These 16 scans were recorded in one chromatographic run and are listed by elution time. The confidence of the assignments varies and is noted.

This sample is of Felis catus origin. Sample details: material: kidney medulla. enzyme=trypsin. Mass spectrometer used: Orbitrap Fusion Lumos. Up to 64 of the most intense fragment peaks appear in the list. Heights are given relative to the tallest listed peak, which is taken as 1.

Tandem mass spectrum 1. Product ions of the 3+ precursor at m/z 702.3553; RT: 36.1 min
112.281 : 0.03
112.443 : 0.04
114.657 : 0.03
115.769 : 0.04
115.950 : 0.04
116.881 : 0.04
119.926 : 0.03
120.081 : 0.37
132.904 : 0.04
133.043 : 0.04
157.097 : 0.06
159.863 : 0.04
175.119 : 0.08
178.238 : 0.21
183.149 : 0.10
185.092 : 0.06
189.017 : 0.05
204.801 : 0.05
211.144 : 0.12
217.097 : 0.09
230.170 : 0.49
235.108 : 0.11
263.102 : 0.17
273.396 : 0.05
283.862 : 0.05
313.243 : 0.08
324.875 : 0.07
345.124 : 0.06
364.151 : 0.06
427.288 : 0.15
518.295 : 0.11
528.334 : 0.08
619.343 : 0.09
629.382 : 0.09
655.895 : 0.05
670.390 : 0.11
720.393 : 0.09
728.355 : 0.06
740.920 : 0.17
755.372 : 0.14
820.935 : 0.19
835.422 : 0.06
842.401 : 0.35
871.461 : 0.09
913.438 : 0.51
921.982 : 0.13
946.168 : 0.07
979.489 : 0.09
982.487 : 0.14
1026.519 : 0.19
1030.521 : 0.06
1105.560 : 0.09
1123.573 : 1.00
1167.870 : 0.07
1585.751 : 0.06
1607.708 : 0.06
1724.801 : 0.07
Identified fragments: 120.081 imm. F, 133.043 imm. C(cam), 175.119 y1, 183.149 internal PL-CO, 211.144 internal PL, 230.170 tag ion, 235.108 a2, 263.102 b2, 364.151 b3, 518.295 internal C[Carbamidomethyl]K[TMT6plex], 619.343 internal TC[Carbamidomethyl]K[TMT6plex], 720.393 internal TTC[Carbamidomethyl]K[TMT6plex], 740.920 y11 2+, 755.372 y6, 820.935 y12 2+, 842.401 y7, 871.461 y13 2+, 913.438 y8, 921.982 y14 2+, 979.489 y15 2+, 982.487 b6, 1026.519 y9, 1105.560 y10-H2O, 1123.573 y10
Proposed peptides:
* FDTTC[Carbamidomethyl]K[TMT6plex]PLASTTQYSR, firm, 99%

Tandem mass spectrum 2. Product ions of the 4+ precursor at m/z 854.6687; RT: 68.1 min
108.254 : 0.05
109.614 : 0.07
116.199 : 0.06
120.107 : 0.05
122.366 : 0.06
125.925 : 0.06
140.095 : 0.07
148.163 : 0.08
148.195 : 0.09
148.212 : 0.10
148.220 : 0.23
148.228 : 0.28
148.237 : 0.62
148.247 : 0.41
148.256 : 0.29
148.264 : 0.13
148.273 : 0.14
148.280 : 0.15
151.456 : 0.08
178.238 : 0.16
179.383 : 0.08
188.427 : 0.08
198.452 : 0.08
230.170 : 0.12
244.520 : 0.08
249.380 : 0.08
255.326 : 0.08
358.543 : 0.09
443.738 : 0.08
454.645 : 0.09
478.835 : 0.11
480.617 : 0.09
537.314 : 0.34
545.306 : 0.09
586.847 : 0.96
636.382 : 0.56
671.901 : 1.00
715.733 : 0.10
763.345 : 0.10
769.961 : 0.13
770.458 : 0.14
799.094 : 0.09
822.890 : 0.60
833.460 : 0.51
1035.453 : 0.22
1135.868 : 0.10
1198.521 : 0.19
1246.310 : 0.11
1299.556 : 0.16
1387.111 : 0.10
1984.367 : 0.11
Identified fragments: 230.170 tag ion, 537.314 b6 2+, 545.306 y4, 586.847 b7 2+, 636.382 b8 2+, 671.901 b9 2+, 769.961 b11 2+, 770.458 b11 2+ iso1, 1035.453 y8, 1198.521 y9, 1299.556 y10
Proposed peptides:
* [TMT6plex]-K[TMT6plex]SAC[Carbamidomethyl]PAVVAPVC[Carbamidomethyl]GSDASTYSNEC[Carbamidomethyl]ELQR as its M+1 isotope, good, 90%

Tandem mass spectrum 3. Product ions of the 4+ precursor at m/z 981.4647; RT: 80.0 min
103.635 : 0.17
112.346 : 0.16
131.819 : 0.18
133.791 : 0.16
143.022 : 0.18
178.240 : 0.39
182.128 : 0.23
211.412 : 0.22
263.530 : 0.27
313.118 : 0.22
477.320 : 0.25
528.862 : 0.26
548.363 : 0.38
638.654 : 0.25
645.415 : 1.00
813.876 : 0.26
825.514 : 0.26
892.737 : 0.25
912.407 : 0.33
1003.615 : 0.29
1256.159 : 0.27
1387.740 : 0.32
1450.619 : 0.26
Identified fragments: 477.320 y2, 548.363 y3, 645.415 y4, 912.407 b6
Proposed peptides:
* [TMT6plex]-ASC[Carbamidomethyl]YNSPLGC[Carbamidomethyl]C[Carbamidomethyl]SDGK[TMT6plex]TPSLDTEGSNC[Carbamidomethyl]PATK[TMT6plex] as its M+1 isotope, tentative, 60%

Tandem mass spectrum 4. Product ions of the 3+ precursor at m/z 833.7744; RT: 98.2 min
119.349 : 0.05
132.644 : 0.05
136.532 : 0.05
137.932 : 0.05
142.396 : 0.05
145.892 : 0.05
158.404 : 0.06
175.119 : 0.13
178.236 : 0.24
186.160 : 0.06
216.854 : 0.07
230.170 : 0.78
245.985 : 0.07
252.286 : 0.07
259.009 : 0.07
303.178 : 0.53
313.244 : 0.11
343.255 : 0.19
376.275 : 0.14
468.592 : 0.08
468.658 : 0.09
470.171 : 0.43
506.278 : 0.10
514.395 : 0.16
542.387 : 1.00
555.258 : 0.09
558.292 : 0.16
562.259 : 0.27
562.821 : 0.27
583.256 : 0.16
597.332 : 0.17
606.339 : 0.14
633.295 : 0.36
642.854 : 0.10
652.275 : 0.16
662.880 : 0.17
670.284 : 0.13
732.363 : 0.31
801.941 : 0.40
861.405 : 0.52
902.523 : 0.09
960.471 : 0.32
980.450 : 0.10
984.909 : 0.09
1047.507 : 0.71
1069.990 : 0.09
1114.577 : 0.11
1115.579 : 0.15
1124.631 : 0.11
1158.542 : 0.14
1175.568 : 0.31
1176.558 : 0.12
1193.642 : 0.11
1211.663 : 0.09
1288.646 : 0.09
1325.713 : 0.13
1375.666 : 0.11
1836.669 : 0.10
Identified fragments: 175.119 y1, 230.170 tag ion, 303.178 y3, 470.171 internal PPC[Carbamidomethyl]D, 506.278 b7 2+, 514.395 a3, 542.387 b3, 562.259 y6, 562.821 b8 2+, 583.256 internal PPC[Carbamidomethyl]DL, 597.332 b9-H2O 2+, 606.339 b9 2+, 633.295 y7, 662.880 b10 2+, 670.284 internal PPC[Carbamidomethyl]DLS, 732.363 y8, 861.405 y9, 960.471 y10, 1047.507 y11, 1124.631 b8, 1158.542 y12-NH3, 1175.568 y12, 1211.663 b9, 1288.646 y13
Proposed peptides:
* ALK[TMT6plex]PPC[Carbamidomethyl]DLSLQSVEVAGSDGAR, firm, 99%

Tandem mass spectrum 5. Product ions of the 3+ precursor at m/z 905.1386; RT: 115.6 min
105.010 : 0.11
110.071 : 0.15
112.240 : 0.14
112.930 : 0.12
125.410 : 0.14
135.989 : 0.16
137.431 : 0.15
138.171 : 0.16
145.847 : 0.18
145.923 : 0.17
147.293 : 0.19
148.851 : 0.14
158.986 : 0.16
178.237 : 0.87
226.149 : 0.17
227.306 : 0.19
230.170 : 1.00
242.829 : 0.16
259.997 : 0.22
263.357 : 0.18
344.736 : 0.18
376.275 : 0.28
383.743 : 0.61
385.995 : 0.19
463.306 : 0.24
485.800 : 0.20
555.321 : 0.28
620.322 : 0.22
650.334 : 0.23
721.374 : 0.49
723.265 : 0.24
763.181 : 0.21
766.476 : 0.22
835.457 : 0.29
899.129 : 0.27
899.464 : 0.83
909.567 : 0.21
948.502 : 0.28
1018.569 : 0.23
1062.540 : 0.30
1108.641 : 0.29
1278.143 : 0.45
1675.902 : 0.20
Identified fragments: 230.170 tag ion, 383.743 y4 2+, 620.322 b3, 721.374 b4, 766.476 y4, 899.129 precursor-NH3 3+, 899.464 precursor-NH3 3+ iso1, 948.502 b6, 1062.540 b7, 1108.641 y8
Proposed peptides:
* [TMT6plex]-FNETLNNIGENEGGIDK[TMT6plex]FSR as its M+1 isotope, good, 90%

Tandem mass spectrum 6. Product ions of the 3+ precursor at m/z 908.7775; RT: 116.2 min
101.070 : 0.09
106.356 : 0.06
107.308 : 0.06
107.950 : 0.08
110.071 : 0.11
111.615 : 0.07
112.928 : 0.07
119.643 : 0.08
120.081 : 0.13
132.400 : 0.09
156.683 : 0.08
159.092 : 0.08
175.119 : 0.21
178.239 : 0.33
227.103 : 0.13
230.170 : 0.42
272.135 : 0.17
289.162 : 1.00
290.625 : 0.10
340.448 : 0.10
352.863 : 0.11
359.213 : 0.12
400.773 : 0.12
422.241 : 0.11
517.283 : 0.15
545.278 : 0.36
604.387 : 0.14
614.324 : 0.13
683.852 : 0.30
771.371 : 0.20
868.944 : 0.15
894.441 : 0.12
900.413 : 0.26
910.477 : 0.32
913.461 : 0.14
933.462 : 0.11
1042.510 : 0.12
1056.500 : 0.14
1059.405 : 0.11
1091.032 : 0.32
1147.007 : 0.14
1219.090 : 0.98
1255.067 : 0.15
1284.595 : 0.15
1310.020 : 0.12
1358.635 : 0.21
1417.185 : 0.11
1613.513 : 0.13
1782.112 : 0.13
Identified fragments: 101.070 imm. Q, 159.092 imm. W, 175.119 y1, 230.170 tag ion, 272.135 y2-NH3, 289.162 y2, 359.213 b1, 517.283 a3, 545.278 b3, 614.324 y5, 683.852 y11 2+, 771.371 b5, 900.413 b6, 910.477 y8, 1358.635 b10
Proposed peptides:
* [TMT6plex]-EGEPEELMVDNWRPAQPLN[Deamidated]NR, good, 90%

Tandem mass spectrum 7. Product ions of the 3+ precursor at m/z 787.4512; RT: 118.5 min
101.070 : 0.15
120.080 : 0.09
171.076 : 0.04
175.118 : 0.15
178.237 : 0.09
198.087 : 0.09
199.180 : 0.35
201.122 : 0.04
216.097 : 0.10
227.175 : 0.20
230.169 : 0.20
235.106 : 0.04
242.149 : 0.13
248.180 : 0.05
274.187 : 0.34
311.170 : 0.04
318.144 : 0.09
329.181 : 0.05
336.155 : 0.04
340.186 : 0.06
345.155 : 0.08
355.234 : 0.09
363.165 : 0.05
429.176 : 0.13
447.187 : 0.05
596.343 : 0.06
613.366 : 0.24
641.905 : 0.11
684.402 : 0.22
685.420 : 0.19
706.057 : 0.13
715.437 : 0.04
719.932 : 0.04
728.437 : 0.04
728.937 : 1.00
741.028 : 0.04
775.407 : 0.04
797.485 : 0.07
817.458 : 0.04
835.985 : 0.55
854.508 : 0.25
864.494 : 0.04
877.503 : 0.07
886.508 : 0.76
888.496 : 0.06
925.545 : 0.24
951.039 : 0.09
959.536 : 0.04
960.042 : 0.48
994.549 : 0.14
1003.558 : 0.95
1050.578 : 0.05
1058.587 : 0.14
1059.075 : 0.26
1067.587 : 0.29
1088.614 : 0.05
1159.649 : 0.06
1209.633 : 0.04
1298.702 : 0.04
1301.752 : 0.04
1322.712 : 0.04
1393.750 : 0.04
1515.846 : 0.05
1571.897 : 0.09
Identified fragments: 101.070 imm. Q, 120.080 imm. F, 175.118 y1, 198.087 internal QS-H2O, 199.180 a2, 201.122 internal TV, 216.097 internal QS, 227.175 b2, 230.169 tag ion, 235.106 internal SF, 242.149 internal LQ, 274.187 y2, 311.170 internal LQS-H2O, 318.144 internal SFT-H2O, 329.181 internal LQS, 336.155 internal SFT, 340.186 internal PLE, 345.155 internal QSF-H2O, 355.234 b3, 363.165 internal QSF, 596.343 y5-NH3, 613.366 y5, 641.905 y10 2+, 684.402 y6, 685.420 y11 2+, 719.932 y12-H2O 2+, 728.937 y12 2+, 797.485 y7, 835.985 y14 2+, 854.508 y8, 877.503 y15-H2O 2+, 886.508 y15 2+, 925.545 y9, 951.039 y16-H2O 2+, 960.042 y16 2+, 994.549 y17-H2O 2+, 1003.558 y17 2+, 1058.587 y18-H2O 2+, 1059.075 y18-NH3 2+, 1067.587 y18 2+, 1571.897 y13
Proposed peptides:
* ILQSFTVDSSK[TMT6plex]AGLAPLEVR, firm, 99%

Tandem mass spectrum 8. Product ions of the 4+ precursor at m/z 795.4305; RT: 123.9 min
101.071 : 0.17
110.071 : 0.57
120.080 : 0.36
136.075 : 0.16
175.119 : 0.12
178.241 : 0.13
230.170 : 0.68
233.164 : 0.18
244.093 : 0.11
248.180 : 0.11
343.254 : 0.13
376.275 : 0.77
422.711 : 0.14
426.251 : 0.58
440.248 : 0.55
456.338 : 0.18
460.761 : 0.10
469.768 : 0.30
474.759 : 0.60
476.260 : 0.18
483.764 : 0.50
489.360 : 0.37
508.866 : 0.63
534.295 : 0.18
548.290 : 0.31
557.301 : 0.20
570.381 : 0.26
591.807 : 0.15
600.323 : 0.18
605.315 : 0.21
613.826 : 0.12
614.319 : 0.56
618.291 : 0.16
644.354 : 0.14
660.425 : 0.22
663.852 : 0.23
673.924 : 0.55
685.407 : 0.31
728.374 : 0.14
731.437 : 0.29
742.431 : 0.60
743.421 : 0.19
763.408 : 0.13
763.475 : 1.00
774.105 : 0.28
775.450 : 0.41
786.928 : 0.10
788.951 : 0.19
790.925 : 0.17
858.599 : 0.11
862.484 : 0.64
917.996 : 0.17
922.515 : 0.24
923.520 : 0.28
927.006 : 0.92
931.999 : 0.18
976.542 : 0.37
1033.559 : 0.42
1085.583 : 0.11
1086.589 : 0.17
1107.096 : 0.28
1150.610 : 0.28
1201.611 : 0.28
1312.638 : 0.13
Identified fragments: 101.071 imm. Q, 110.071 imm. H, 120.080 imm. F, 230.170 tag ion, 244.093 internal QD, 343.254 b1, 376.275 y1, 440.248 b6 2+, 456.338 b2, 474.759 b7-H2O 2+, 483.764 b7 2+, 489.360 y2, 508.866 y5 2+, 548.290 b8-H2O 2+, 557.301 b8 2+, 570.381 b3, 605.315 b9-H2O 2+, 614.319 b9 2+, 663.852 b10 2+, 673.924 y8 2+, 685.407 b4, 728.374 b11 2+, 731.437 y9 2+, 742.431 b5, 788.951 y10 2+, 790.925 precursor-H2O 4+, 862.484 y11 2+, 917.996 y12-H2O 2+, 927.006 y12 2+, 976.542 y13 2+, 1033.559 y14 2+, 1107.096 y15 2+, 1150.610 y16 2+
Proposed peptides:
* [TMT6plex]-IINN[Deamidated]GHSFNVEFDDSQDK[TMT6plex]AVLK[TMT6plex], firm, 98%

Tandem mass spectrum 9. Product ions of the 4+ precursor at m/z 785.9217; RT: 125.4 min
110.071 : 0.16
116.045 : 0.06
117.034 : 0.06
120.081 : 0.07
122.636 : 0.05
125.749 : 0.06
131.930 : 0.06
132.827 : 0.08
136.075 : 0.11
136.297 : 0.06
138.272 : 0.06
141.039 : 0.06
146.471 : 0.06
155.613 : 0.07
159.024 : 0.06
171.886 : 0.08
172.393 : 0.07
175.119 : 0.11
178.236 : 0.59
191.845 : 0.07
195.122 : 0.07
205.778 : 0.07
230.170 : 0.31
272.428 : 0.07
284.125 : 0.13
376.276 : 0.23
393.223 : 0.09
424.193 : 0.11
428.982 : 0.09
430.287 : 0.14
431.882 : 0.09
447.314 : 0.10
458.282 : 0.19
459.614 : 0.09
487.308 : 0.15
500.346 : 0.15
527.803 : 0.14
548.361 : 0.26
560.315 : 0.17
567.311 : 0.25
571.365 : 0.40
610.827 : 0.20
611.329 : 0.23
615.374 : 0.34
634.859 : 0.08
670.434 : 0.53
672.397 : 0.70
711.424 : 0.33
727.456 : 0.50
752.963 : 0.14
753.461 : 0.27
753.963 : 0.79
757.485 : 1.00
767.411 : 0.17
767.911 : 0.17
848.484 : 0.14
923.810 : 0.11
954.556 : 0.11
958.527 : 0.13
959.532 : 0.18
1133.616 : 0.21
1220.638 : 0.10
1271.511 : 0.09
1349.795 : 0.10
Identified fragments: 110.071 imm. H, 136.075 imm. Y, 230.170 tag ion, 284.125 internal GPE, 376.276 y1, 430.287 a2, 447.314 y2, 458.282 b2, 548.361 y3, 567.311 y8 2+, 571.365 b3, 610.827 y9 2+, 611.329 y9 2+ iso1, 670.434 b4, 711.424 y4, 727.456 b5, 767.411 y12 2+, 767.911 y12 2+ iso1, 848.484 y5, 1133.616 y8, 1220.638 y9
Proposed peptides:
* [TMT6plex]-EVIVGPETTSYSLAELSPSTHYTAK[TMT6plex] as its M+2 isotope, firm, 99%

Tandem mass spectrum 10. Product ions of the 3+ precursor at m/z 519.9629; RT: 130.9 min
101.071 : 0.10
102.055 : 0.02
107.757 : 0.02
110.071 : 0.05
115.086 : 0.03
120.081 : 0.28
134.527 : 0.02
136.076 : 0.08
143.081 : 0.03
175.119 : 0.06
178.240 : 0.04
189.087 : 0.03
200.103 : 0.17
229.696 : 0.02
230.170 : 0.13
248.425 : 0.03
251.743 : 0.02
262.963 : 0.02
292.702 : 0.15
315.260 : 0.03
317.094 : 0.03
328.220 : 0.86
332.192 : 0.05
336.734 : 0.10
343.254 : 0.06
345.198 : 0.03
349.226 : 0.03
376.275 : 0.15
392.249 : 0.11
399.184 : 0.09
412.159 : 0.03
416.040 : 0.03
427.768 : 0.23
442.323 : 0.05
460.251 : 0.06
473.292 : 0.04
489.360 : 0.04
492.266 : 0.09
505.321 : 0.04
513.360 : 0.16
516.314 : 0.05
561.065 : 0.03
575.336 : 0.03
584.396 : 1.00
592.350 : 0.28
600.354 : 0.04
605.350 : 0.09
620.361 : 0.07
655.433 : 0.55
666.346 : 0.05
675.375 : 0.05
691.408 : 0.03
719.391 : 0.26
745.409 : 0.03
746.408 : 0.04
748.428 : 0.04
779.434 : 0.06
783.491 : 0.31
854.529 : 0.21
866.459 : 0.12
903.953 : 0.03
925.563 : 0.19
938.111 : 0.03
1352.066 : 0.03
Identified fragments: 102.055 imm. E, 120.081 imm. F, 230.170 tag ion, 345.198 b1, 376.275 y1, 492.266 b2, 505.321 y2, 592.350 y3, 605.350 b3, 719.391 b4, 866.459 b5
Proposed peptides:
* [TMT6plex]-DFINFVSEK[TMT6plex] as its M+1 isotope, firm, 99%

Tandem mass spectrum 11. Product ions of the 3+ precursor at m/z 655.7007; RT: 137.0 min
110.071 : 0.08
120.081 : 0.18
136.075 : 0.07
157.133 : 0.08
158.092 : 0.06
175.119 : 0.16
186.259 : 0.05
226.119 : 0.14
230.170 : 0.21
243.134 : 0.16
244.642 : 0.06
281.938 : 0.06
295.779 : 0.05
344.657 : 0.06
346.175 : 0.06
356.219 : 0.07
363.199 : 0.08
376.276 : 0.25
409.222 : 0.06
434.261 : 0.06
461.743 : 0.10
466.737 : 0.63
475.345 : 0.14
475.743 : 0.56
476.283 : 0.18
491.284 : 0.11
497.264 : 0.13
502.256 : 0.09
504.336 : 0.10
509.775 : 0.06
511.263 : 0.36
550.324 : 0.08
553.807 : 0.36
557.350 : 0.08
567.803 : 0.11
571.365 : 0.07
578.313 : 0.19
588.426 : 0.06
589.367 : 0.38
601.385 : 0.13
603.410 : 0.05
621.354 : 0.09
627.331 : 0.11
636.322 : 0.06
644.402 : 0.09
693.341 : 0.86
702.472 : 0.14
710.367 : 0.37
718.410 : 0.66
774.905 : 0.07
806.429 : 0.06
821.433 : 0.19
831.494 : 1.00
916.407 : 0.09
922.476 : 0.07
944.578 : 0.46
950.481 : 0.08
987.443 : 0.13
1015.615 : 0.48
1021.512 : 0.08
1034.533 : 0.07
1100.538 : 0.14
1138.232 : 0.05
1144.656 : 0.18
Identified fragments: 120.081 imm. F, 158.092 y1-NH3, 175.119 y1, 230.170 tag ion, 243.134 internal LE, 346.175 y3-NH3, 356.219 internal ILE, 363.199 y3, 466.737 b7-H2O 2+, 475.743 b7 2+, 476.283 y4, 502.256 b8-H2O 2+, 511.263 b8 2+, 567.803 b9 2+, 589.367 y5, 718.410 y6, 821.433 b6, 831.494 y7, 944.578 y8, 950.481 b7, 1015.615 y9, 1021.512 b8, 1144.656 y10
Proposed peptides:
* GFGSDK[TMT6plex]EAILELITSR, firm, 99%

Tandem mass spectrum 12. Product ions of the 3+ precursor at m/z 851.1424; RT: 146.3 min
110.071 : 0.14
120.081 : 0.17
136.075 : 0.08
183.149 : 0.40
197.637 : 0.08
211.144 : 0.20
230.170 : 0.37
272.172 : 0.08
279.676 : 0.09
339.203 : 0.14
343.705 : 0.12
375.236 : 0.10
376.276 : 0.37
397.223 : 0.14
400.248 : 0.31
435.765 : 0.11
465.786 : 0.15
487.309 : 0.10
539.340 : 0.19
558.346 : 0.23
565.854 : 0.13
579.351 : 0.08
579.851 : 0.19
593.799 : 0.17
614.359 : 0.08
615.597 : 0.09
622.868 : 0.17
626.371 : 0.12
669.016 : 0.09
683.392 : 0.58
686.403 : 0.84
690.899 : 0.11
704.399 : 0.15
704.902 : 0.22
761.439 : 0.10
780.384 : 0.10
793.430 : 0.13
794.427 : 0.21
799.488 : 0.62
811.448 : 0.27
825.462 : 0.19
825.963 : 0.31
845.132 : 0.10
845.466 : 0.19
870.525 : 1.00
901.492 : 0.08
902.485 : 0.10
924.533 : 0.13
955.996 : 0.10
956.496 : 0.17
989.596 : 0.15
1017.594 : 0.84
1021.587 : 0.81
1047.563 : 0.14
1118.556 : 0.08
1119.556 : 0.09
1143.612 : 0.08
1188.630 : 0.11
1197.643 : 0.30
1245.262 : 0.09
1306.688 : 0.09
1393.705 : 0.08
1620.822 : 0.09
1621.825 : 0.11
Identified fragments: 120.081 imm. F, 136.075 imm. Y, 183.149 internal PL-CO, 211.144 internal PL, 230.170 tag ion, 339.203 internal PIQ, 376.276 y1, 397.223 y5-H2O 2+, 487.309 b3, 539.340 y2, 558.346 b4, 626.371 y3, 683.392 y4, 686.403 b5, 794.427 y5-NH3, 799.488 b6, 811.448 y5, 845.466 precursor-NH3 3+, 870.525 b7, 924.533 y6, 989.596 a8, 1017.594 b8, 1021.587 y7, 1306.688 y10-H2O
Proposed peptides:
* [TMT6plex]-SGLAQLAFPLSSEPIQGSYK[TMT6plex], firm, 99%

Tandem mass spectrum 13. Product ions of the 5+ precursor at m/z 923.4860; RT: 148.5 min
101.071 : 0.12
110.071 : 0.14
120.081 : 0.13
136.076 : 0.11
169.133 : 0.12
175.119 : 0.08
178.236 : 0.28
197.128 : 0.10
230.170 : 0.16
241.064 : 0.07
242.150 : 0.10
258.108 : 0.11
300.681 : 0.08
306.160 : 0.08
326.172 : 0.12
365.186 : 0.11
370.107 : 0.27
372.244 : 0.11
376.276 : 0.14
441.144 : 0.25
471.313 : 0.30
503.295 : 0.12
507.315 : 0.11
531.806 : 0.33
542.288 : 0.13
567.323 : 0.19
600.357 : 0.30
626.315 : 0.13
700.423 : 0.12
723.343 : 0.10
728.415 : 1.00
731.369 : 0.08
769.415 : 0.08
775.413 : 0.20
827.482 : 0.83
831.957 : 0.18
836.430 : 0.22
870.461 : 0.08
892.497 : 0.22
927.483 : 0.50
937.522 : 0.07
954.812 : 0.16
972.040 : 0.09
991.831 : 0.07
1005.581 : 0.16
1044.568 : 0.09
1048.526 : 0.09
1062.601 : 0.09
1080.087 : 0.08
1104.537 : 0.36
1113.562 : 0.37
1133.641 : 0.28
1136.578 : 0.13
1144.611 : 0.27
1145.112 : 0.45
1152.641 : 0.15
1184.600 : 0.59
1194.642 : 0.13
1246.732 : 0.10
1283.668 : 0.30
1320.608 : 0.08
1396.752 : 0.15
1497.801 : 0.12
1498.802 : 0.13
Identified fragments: 101.071 imm. Q, 110.071 imm. H, 136.076 imm. Y, 169.133 internal VP-CO, 175.119 y1, 197.128 internal VP, 230.170 tag ion, 242.150 internal IQ, 258.108 internal EQ, 306.160 y2, 326.172 internal PVE, 372.244 b2, 471.313 b3, 542.288 y4, 600.357 b4, 626.315 internal PLSQAE, 700.423 a5, 723.343 internal PVEPYH, 728.415 b5, 769.415 y6, 775.413 b12 2+, 827.482 b6, 831.957 b13 2+, 870.461 y7, 927.483 y8, 1044.568 b17 2+, 1080.087 b18 2+, 1113.562 y9, 1144.611 b19 2+, 1145.112 b19 2+ iso1, 1152.641 b9, 1184.600 y10, 1283.668 y11, 1396.752 y12, 1497.801 y13, 1498.802 y13 iso1
Proposed peptides:
* [TMT6plex]-AAVEQVPVEPYHIPLSQAEVIQEGSDVTLVAWGTQVHVMR as its M+1 isotope, good, 90%
* [TMT6plex]-AAVEQVPVEPYHIPLSQAEVIQ[Deamidated]EGSDVTLVAWGTQVHVMR, speculative, 5%
The extra dalton could be deamidation or an isotope peak.

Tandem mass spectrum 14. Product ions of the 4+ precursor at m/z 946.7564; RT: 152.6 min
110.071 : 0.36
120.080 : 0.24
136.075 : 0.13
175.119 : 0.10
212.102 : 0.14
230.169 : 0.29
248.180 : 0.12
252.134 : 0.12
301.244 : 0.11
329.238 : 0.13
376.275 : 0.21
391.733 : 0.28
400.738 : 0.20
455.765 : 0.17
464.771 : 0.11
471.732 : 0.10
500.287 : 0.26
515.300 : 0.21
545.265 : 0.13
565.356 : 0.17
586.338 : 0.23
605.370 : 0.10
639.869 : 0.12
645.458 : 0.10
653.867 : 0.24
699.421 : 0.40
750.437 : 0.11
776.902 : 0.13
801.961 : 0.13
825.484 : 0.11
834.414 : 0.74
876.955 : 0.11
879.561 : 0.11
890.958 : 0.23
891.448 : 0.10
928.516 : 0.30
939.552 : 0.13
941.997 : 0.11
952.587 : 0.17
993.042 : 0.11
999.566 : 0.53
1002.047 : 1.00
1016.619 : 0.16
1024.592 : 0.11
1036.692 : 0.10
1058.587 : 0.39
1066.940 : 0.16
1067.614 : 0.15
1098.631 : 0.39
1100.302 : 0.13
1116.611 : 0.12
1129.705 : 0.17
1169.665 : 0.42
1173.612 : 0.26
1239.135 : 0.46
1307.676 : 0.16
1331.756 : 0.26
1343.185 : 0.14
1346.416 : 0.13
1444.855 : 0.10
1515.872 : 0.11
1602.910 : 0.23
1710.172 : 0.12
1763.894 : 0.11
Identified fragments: 110.071 imm. H, 136.075 imm. Y, 175.119 y1, 230.169 tag ion, 301.244 a1, 329.238 b1, 515.300 b3, 565.356 y7 2+, 586.338 b4, 645.458 y3, 653.867 b11 2+, 699.421 b5, 776.902 b13 2+, 801.961 y12 2+, 834.414 b14 2+, 879.561 y5, 890.958 b15 2+, 928.516 b7, 941.997 precursor-H2O 4+, 993.042 y16-H2O 2+, 999.566 b8, 1002.047 y16 2+, 1016.619 y6, 1058.587 y17 2+, 1098.631 b9, 1129.705 y7, 1169.665 b10, 1173.612 y19 2+, 1239.135 y20 2+, 1307.676 y21 2+, 1331.756 y9, 1343.185 y22 2+, 1444.855 y10, 1515.872 y11, 1602.910 y12, 1763.894 b15-NH3
Proposed peptides:
* [TMT6plex]-VADALTQAVAHMDDLPTAMSALSDLHAYK[TMT6plex]LR as its M+1 isotope, firm, 99%

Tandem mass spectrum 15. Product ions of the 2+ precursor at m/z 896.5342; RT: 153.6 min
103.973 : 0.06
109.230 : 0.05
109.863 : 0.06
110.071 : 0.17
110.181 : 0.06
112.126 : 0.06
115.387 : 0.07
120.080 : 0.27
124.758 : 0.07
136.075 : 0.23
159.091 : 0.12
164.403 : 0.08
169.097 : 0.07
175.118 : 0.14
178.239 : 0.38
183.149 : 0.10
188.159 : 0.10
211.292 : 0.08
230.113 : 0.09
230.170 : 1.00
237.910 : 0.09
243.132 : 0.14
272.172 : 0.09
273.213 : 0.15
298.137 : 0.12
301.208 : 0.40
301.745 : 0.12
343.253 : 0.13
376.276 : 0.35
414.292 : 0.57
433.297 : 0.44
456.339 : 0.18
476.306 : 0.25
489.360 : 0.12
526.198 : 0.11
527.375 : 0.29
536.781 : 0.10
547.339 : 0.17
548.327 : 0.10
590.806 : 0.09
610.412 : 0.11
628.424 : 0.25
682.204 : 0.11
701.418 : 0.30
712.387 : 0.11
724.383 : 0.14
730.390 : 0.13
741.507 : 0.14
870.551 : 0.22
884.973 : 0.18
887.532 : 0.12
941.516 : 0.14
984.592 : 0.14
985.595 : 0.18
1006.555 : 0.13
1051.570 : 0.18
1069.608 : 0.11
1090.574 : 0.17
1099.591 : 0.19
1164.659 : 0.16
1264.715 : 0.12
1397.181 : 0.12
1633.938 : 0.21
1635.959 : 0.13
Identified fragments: 120.080 imm. F, 230.170 tag ion, 273.213 a1, 301.208 b1, 376.276 y1, 414.292 b2, 433.297 y2, 527.375 b3, 548.327 y3, 610.412 b4-H2O, 628.424 b4, 741.507 b5, 870.551 b6, 887.532 precursor-H2O 2+, 984.592 b7, 1051.570 y7
Proposed peptides:
* [TMT6plex]-ALLTLENFIN[Deamidated]GK[TMT6plex], firm, 99%

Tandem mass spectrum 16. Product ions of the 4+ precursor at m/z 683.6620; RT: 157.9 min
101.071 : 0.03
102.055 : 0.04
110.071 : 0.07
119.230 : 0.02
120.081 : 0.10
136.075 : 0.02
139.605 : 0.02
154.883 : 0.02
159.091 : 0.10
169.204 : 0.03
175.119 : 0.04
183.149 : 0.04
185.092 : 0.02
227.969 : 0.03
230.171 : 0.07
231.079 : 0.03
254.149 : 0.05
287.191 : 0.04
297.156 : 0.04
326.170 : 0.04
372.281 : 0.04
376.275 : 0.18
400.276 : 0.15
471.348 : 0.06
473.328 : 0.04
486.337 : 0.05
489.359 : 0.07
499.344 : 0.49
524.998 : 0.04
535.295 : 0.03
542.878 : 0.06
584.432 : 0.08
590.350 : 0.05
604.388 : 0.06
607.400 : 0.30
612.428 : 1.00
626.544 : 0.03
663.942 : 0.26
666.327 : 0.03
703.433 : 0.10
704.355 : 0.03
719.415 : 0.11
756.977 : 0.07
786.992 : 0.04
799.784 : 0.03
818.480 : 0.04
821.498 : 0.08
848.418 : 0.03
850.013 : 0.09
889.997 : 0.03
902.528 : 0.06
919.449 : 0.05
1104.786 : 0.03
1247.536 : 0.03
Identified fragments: 102.055 imm. E, 159.091 imm. W, 230.171 tag ion, 376.275 y1, 471.348 y2-H2O, 486.337 b5 2+, 489.359 y2, 542.878 b6 2+, 604.388 y3, 607.400 b7 2+, 663.942 b8 2+, 719.415 y4, 756.977 b9 2+, 818.480 y5, 821.498 b10 2+, 850.013 b11 2+
Proposed peptides:
* [TMT6plex]-K[TMT6plex]GLTLIELWEGLTVDDIK[TMT6plex] as its M+1 isotope, firm, 99%